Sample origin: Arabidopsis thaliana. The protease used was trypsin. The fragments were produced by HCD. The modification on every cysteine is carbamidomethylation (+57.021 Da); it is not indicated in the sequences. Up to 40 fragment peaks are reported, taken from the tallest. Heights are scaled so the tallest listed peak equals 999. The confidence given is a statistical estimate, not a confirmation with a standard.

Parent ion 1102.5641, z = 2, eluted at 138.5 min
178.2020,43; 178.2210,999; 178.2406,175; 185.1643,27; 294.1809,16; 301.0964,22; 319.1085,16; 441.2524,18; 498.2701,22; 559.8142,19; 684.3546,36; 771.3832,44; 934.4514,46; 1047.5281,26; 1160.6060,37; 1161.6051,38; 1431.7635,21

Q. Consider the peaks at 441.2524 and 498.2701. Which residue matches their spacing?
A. A gap of 57.0177 fits glycine (G), residue mass 57.0215.

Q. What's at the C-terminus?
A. Lysine, written K.

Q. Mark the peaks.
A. 185.1643 a2, 294.1809 y2, 441.2524 y3, 498.2701 y4, 684.3546 y5, 771.3832 y6, 934.4514 y7, 1047.5281 y8, 1160.6060 y9, 1161.6051 y9 iso1, 1431.7635 y12

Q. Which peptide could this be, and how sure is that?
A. VICGTQNGTLLLYSWGFFK
ID confidence: 99%
Other candidates: none in contention

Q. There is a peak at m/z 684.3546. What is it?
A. m/z 684.3546 is y5: the last 5 residues (WGFFK), charge 1+.

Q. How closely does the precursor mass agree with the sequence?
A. Theoretical m/z = 1102.5641, thus error = 0.0 ppm.

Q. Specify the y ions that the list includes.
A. y2, y3, y4, y5, y6, y7, y8, y9 and y12.